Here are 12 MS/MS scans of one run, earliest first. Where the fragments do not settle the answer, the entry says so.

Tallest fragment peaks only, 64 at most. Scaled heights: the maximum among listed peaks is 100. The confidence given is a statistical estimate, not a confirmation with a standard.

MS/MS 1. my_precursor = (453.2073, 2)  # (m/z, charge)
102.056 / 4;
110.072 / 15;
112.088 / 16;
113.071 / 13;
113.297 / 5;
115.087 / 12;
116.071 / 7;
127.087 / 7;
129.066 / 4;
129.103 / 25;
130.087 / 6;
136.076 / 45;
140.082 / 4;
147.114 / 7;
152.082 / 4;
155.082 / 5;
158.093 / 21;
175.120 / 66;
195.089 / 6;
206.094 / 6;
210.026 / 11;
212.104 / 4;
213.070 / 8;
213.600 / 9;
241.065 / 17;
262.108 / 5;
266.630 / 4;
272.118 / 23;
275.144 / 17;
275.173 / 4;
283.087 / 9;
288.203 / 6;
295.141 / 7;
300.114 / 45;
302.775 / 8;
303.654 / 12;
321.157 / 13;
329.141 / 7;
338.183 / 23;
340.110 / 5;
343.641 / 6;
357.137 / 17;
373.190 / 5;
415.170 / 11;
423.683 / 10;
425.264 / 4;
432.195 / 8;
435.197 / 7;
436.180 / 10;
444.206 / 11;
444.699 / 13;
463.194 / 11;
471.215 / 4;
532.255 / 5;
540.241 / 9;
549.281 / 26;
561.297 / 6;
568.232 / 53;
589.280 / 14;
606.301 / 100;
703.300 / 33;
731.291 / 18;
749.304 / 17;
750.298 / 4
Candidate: C[Pyro-carbamidomethyl]RGPNYR
P(correct): 45%
Ion assignments:
* 112.088 = imm(R-NH3)
* 127.087 = GP-CO internal
* 136.076 = imm(Y)
* 155.082 = GP internal
* 158.093 = y1-NH3
* 175.120 = y1
* 212.104 = PN internal
* 266.630 = y4-NH3^2
* 272.118 = a2
* 275.144 = y4^2
* 283.087 = b2-NH3
* 295.141 = y5-NH3^2
* 300.114 = b2
* 303.654 = y5^2
* 321.157 = y2-NH3
* 329.141 = a3
* 338.183 = y2
* 340.110 = b3-NH3
* 357.137 = b3
* 373.190 = y6-NH3^2
* 435.197 = y3-NH3
* 436.180 = b4-H2O
* 444.206 = prec-H2O^2
* 444.699 = prec-NH3^2
* 532.255 = y4-NH3
* 540.241 = a5
* 549.281 = y4
* 568.232 = b5
* 589.280 = y5-NH3
* 606.301 = y5
* 703.300 = a6
* 731.291 = b6

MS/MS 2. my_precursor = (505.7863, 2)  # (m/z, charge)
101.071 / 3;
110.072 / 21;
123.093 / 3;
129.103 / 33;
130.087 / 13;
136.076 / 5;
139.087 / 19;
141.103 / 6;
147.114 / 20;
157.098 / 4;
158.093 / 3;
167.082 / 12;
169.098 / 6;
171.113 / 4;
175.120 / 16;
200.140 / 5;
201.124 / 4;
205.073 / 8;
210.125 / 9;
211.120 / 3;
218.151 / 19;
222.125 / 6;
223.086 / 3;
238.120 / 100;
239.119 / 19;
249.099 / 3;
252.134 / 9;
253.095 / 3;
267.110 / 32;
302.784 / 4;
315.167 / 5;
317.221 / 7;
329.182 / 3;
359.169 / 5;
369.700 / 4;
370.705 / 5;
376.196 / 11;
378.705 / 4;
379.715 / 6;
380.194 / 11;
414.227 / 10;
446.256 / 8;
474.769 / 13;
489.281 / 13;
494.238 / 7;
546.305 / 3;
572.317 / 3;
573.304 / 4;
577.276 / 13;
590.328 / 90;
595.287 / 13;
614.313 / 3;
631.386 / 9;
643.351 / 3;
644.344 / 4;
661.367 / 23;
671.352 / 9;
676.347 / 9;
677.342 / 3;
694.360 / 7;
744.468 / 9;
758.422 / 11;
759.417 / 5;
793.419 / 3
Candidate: [Formyl]-THINTVVAK
P(correct): 90%
Formula: C44H75N13O14 | Precursor mass error: +2.4 ppm | Cleavages seen: 7 of 8
Ion assignments:
* 110.072 = imm(H)
* 129.103 = y1-H2O
* 130.087 = y1-NH3
* 147.114 = y1
* 200.140 = y2-H2O
* 201.124 = y2-NH3
* 218.151 = y2
* 249.099 = b2-H2O
* 267.110 = b2
* 315.167 = NTV internal
* 317.221 = y3
* 329.182 = INT internal
* 380.194 = b3
* 494.238 = b4
* 577.276 = b5-H2O
* 595.287 = b5
* 631.386 = y6
* 676.347 = b6-H2O
* 694.360 = b6
* 744.468 = y7
* 793.419 = b7

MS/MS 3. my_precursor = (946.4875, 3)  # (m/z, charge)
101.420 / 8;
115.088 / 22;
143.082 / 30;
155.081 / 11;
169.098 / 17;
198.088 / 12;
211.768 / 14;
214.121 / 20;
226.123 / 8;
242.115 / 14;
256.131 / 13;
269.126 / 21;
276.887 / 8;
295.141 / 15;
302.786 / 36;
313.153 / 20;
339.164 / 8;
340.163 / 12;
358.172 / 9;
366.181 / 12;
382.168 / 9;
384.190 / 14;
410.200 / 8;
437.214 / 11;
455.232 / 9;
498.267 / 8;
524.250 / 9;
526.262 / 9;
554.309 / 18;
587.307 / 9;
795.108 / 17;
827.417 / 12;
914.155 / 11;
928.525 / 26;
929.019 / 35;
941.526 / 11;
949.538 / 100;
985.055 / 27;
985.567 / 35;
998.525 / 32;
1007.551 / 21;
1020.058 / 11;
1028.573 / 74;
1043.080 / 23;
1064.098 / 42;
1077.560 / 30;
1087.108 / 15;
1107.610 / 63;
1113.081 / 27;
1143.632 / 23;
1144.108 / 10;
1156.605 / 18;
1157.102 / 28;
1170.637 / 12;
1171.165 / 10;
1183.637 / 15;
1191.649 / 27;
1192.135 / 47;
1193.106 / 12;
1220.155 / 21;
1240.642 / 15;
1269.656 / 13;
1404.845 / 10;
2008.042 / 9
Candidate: AAASGPASASAPAAEILLT[Phospho]PAREERPPR
P(correct): 25%
Ion assignments:
* 115.088 = a2
* 143.082 = b2
* 155.081 = GP internal
* 169.098 = PA internal
* 214.121 = b3
* 242.115 = SGP internal
* 256.131 = PAS internal
* 313.153 = ASGP internal
* 340.163 = b5-H2O
* 358.172 = b5
* 437.214 = b6-H2O
* 455.232 = b6
* 498.267 = a7
* 526.262 = b7
* 554.309 = y9^2
* 949.538 = y17-H3PO4^2
* 985.055 = y18-H3PO4^2
* 998.525 = y17^2
* 1028.573 = y19-H3PO4^2
* 1064.098 = y20-H3PO4^2
* 1077.560 = y19^2
* 1107.610 = y9
* 1113.081 = y20^2
* 1156.605 = y21^2
* 1157.102 = y21^2 iso1
* 1191.649 = y23-H3PO4^2
* 1192.135 = y22^2
* 1220.155 = y24-H3PO4^2
* 1240.642 = y23^2

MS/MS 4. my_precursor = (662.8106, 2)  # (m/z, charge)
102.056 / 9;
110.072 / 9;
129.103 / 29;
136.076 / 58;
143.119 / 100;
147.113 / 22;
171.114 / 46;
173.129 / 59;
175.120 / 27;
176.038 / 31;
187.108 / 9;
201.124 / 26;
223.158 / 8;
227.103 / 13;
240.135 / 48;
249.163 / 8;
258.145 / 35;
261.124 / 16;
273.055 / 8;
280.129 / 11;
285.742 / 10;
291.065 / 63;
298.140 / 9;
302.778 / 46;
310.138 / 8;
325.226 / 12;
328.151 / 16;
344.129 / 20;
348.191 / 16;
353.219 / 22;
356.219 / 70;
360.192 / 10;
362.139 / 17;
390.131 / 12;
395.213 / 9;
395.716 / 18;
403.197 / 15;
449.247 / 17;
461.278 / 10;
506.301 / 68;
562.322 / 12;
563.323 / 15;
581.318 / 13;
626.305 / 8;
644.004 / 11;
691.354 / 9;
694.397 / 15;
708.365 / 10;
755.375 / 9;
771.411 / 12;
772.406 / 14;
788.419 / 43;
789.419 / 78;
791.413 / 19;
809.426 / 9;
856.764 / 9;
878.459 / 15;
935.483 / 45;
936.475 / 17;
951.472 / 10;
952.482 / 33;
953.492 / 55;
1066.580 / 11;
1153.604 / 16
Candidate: [Formyl]-M[Oxidation]DVGGLSDPYVK
P(correct): 90%
Formula: C57H89N13O21S | Precursor mass error: +3.8 ppm | Cleavages seen: 7 of 11
Ion assignments:
* 129.103 = y1-H2O
* 136.076 = imm(Y)
* 147.113 = y1
* 176.038 = b1
* 240.135 = GLS-H2O internal
* 258.145 = GLS internal
* 273.055 = b2-H2O
* 291.065 = b2
* 360.192 = PYV internal
* 362.139 = a3
* 390.131 = b3
* 506.301 = y4
* 708.365 = y6
* 878.459 = y8
* 935.483 = y9

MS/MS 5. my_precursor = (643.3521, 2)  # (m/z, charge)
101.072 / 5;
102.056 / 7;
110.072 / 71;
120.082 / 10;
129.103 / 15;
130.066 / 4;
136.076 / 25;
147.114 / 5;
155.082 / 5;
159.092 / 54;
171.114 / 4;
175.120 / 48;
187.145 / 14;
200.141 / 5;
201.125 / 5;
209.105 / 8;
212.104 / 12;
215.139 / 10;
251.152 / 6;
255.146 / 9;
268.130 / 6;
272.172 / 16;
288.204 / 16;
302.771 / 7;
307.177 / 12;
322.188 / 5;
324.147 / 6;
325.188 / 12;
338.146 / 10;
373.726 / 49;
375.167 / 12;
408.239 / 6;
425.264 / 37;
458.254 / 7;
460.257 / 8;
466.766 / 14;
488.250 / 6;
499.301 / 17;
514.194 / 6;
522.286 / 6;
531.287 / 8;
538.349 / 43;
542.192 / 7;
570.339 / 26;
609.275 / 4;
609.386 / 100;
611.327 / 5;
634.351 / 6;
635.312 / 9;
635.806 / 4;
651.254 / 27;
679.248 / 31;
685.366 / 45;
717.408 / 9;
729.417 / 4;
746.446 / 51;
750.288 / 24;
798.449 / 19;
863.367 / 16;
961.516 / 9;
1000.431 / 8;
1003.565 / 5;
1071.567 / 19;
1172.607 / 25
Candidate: IT[Dehydrated]QYLDAGGIPR
P(correct): 40%
Ion assignments:
* 101.072 = imm(Q)
* 136.076 = imm(Y)
* 175.120 = y1
* 255.146 = y2-NH3
* 272.172 = y2
* 307.177 = b3-H2O
* 325.188 = b3
* 375.167 = T[Dehydrated]QY internal
* 460.257 = a4
* 488.250 = b4
* 499.301 = y5
* 570.339 = y6
* 634.351 = prec-H2O^2
* 685.366 = y7
* 798.449 = y8
* 961.516 = y9
* 1071.567 = y10-H2O
* 1172.607 = y11

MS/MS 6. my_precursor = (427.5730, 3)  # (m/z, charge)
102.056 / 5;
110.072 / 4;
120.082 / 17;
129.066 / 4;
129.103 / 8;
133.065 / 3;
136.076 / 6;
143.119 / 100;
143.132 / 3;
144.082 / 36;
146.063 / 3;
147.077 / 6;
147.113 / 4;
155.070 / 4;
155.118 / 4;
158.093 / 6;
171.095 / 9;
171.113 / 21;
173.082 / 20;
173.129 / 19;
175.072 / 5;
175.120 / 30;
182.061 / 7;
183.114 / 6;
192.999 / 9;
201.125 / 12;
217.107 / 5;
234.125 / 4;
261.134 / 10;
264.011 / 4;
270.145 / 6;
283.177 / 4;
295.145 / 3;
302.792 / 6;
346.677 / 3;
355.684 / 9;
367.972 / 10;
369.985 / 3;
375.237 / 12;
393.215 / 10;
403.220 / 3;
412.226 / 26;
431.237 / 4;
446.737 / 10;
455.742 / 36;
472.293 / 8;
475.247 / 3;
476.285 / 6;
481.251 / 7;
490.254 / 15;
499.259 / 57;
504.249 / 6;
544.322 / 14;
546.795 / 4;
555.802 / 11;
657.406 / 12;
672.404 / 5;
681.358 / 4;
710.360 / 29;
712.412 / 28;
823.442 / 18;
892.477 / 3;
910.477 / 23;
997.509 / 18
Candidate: GLLSSLD[Dehydrated]HTSIR
P(correct): 85%
Formula: C55H93N17O18 | Precursor mass error: +6.8 ppm | Cleavages seen: 8 of 11
Ion assignments:
* 110.072 = imm(H)
* 143.119 = a2
* 147.077 = SS-CO internal
* 158.093 = y1-NH3
* 171.113 = b2
* 173.129 = LS-CO internal
* 175.072 = SS internal
* 175.120 = y1
* 183.114 = LS-H2O internal
* 201.125 = LS internal
* 346.677 = y6-H2O^2
* 355.684 = y6^2
* 375.237 = y3
* 412.226 = y7^2
* 446.737 = y8-H2O^2
* 455.742 = y8^2
* 476.285 = y4
* 490.254 = y9-H2O^2
* 499.259 = y9^2
* 546.795 = y10-H2O^2
* 555.802 = y10^2
* 710.360 = y6
* 823.442 = y7
* 910.477 = y8
* 997.509 = y9

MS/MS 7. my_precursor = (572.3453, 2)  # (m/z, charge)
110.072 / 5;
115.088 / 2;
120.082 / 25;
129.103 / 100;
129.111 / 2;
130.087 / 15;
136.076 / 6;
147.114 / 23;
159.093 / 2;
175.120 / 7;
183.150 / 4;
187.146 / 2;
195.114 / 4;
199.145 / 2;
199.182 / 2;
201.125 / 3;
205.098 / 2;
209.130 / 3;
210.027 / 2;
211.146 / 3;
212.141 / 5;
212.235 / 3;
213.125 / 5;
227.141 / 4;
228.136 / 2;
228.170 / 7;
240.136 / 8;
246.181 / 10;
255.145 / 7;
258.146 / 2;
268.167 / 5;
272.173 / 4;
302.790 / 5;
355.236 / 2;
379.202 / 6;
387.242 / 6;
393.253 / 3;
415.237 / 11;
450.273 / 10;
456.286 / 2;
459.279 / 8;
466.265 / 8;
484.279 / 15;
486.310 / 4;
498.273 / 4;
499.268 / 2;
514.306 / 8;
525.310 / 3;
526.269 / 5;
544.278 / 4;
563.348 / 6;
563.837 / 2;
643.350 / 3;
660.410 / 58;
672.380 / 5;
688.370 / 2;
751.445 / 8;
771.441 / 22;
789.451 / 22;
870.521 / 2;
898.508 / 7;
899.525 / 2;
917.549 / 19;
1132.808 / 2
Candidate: [Formyl]-VVKEPLGFVK
P(correct): 90%
Formula: C55H90N12O14 | Precursor mass error: +5.3 ppm | Cleavages seen: 7 of 9
Ion assignments:
* 120.082 = imm(F)
* 129.103 = y1-H2O
* 130.087 = y1-NH3
* 147.114 = y1
* 183.150 = PL-CO internal
* 199.145 = a2
* 205.098 = GF internal
* 209.130 = b2-H2O
* 211.146 = PL internal
* 227.141 = b2
* 228.170 = y2-H2O
* 240.136 = KE-H2O internal
* 246.181 = y2
* 258.146 = KE internal
* 268.167 = PLG internal
* 355.236 = b3
* 393.253 = y3
* 415.237 = PLGF internal
* 450.273 = y4
* 456.286 = a4
* 459.279 = y8^2
* 466.265 = b4-H2O
* 484.279 = b4
* 514.306 = PLGFV internal
* 563.837 = prec-NH3^2
* 660.410 = y6
* 751.445 = b7
* 771.441 = y7-H2O
* 789.451 = y7
* 898.508 = b8
* 917.549 = y8

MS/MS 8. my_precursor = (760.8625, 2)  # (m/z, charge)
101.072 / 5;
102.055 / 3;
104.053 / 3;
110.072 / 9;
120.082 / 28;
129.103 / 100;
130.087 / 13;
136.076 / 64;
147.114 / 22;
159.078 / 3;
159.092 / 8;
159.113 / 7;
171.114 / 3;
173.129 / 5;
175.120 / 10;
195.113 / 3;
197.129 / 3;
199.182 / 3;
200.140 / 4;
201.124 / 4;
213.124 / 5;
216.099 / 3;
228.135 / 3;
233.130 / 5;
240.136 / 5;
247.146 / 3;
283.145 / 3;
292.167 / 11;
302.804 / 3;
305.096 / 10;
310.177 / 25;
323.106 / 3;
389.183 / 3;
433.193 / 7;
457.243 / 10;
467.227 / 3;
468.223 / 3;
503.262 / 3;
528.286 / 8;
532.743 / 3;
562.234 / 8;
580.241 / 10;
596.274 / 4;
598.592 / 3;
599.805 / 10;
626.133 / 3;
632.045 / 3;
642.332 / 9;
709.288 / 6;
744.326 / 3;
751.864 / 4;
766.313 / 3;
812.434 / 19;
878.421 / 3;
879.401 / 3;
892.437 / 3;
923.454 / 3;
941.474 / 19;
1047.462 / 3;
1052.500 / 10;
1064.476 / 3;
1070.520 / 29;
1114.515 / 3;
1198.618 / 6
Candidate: [Formyl]-MYKEEGLNAFYK
P(correct): 80%
Ion assignments:
* 102.055 = imm(E)
* 104.053 = imm(M)
* 120.082 = imm(F)
* 129.103 = y1-H2O
* 130.087 = y1-NH3
* 136.076 = imm(Y)
* 147.114 = y1
* 171.114 = GL internal
* 200.140 = LN-CO internal
* 228.135 = LN internal
* 292.167 = y2-H2O
* 305.096 = b2-H2O
* 310.177 = y2
* 323.106 = b2
* 433.193 = b3-H2O
* 457.243 = y3
* 528.286 = y4
* 532.743 = b9^2
* 562.234 = b4-H2O
* 580.241 = b4
* 599.805 = y10^2
* 642.332 = y5
* 709.288 = b5
* 751.864 = prec-H2O^2
* 766.313 = b6
* 812.434 = y7
* 879.401 = b7
* 923.454 = y8-H2O
* 941.474 = y8
* 1047.462 = b9-NH3
* 1052.500 = y9-H2O
* 1064.476 = b9
* 1070.520 = y9
* 1198.618 = y10

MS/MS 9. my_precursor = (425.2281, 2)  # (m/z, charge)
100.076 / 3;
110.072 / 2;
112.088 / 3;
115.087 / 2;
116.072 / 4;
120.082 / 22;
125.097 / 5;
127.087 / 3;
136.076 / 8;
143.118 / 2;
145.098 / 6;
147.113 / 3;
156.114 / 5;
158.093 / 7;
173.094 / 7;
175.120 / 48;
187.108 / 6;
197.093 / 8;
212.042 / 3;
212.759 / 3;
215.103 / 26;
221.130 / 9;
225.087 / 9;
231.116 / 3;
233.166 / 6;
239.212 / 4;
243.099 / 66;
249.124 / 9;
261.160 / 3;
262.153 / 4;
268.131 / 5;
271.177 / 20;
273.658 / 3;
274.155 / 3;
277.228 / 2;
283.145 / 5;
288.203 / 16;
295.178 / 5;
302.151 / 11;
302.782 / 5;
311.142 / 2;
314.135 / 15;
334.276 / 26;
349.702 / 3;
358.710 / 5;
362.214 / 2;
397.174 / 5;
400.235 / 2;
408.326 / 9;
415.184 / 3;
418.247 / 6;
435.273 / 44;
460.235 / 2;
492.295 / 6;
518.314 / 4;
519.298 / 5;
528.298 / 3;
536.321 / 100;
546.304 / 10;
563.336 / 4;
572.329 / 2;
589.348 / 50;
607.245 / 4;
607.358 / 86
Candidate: [Formyl]-DVATFLR
P(correct): 90%
Formula: C38H60N10O12 | Precursor mass error: +2.9 ppm | Cleavages seen: 5 of 6
Ion assignments:
* 112.088 = imm(R-NH3)
* 120.082 = imm(F)
* 145.098 = AT-CO internal
* 158.093 = y1-NH3
* 173.094 = AT internal
* 175.120 = y1
* 215.103 = a2
* 221.130 = TF-CO internal
* 225.087 = b2-H2O
* 233.166 = FL-CO internal
* 243.099 = b2
* 249.124 = TF internal
* 261.160 = FL internal
* 271.177 = y2-NH3
* 288.203 = y2
* 295.178 = y5-H2O^2
* 314.135 = b3
* 397.174 = b4-H2O
* 415.184 = b4
* 418.247 = y3-NH3
* 435.273 = y3
* 518.314 = y4-H2O
* 519.298 = y4-NH3
* 536.321 = y4
* 589.348 = y5-H2O
* 607.358 = y5

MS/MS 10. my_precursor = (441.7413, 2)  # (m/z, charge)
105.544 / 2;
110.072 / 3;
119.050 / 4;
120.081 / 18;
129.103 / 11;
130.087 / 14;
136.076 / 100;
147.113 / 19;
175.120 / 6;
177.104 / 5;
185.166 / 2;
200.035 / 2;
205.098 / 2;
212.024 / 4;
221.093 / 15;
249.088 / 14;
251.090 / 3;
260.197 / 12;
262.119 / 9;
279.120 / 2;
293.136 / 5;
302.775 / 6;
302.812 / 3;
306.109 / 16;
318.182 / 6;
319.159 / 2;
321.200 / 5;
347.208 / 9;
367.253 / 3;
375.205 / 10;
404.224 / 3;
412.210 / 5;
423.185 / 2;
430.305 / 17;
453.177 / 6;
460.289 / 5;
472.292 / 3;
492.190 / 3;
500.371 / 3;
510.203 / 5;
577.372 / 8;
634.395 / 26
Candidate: [Formyl]-GYGFGLIK
P(correct): 85%
Formula: C43H63N9O11 | Precursor mass error: +3.8 ppm | Cleavages seen: 6 of 7
Ion assignments:
* 120.081 = imm(F)
* 129.103 = y1-H2O
* 130.087 = y1-NH3
* 136.076 = imm(Y)
* 147.113 = y1
* 177.104 = GF-CO internal
* 205.098 = GF internal
* 221.093 = a2
* 249.088 = b2
* 260.197 = y2
* 262.119 = GFG internal
* 306.109 = b3
* 318.182 = FGL internal
* 375.205 = GFGL internal
* 430.305 = y4
* 453.177 = b4
* 492.190 = b5-H2O
* 510.203 = b5
* 577.372 = y5
* 634.395 = y6

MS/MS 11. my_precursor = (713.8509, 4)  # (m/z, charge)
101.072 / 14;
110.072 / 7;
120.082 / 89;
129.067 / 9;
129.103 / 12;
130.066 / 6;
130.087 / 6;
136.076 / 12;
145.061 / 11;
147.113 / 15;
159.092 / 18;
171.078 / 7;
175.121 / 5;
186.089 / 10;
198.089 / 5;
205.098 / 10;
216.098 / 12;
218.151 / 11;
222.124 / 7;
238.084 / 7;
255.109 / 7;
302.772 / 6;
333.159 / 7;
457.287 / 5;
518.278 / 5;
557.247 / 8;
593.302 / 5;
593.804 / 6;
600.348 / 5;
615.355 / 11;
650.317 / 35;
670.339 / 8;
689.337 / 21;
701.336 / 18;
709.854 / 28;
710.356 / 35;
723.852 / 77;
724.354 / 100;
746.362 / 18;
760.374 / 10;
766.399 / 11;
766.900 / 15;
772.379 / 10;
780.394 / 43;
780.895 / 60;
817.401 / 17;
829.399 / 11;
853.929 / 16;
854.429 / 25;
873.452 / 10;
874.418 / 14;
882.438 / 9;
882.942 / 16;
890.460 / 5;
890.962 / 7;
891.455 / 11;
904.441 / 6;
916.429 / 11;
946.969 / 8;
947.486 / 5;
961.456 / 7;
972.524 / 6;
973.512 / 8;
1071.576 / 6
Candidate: not identified

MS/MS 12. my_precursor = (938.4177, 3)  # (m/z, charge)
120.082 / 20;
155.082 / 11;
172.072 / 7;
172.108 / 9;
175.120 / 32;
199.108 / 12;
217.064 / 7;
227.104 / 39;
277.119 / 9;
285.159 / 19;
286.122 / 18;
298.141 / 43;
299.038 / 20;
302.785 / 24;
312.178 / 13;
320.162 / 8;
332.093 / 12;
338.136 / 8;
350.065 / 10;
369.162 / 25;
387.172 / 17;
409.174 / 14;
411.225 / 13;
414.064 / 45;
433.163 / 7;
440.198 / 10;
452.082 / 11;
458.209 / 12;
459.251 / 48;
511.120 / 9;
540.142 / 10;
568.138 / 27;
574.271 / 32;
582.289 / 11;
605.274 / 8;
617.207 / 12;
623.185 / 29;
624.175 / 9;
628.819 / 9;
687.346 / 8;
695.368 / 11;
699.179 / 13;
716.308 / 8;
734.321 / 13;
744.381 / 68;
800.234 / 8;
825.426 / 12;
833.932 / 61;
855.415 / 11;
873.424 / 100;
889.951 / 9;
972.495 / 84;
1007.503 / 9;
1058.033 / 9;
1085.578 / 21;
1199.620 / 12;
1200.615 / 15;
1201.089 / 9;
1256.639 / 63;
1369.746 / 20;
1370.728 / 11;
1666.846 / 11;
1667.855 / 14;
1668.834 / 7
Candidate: M[Oxidation]C[Trioxidation]DPGMTAFEPEALGNLVEGLDFHR
P(correct): 90%
Formula: C119H181N31O42S3 | Precursor mass error: +6.0 ppm | Cleavages seen: 18 of 24
Ion assignments:
* 120.082 = imm(F)
* 155.082 = PG internal
* 172.072 = GN internal
* 175.120 = y1
* 199.108 = EP-CO internal
* 227.104 = EP internal
* 277.119 = FE internal
* 285.159 = LGN internal
* 286.122 = PGM internal
* 298.141 = PEA internal
* 299.038 = b2
* 312.178 = y2
* 320.162 = TAF internal
* 350.065 = b3-CH4SO
* 387.172 = PGMT internal
* 411.225 = PEAL internal
* 414.064 = b3
* 458.209 = PGMTA internal
* 459.251 = y3
* 511.120 = b4
* 540.142 = a5
* 568.138 = b5
* 574.271 = y4
* 582.289 = PEALGN internal
* 605.274 = PGMTAF internal
* 628.819 = y11^2
* 699.179 = b6
* 744.381 = y6
* 800.234 = b7
* 825.426 = y15-NH3^2
* 833.932 = y15^2
* 855.415 = y7-H2O
* 873.424 = y7
* 889.951 = y16-NH3^2
* 972.495 = y8
* 1007.503 = y18^2
* 1058.033 = y19^2
* 1085.578 = y9
* 1199.620 = y10
* 1200.615 = y10 iso1
* 1256.639 = y11
* 1369.746 = y12
* 1666.846 = y15
* 1667.855 = y15 iso1

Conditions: Species listed for the study: Mus musculus and Rattus norvegicus. Multi-epitope affinity purifications with many antibodies against synaptic proteins, using solubilized mouse brain membranes, were analysed by label-free MS to map trans-synaptic protein networks; IgG and target-knockout APs serve as negative controls. Knockdown of the tetraspanin T178B in cultured neurons tested its role in the Neurexin-T178-PTPR core module. Digestion enzyme: trypsin. Tandem mass spectra were obtained by HCD.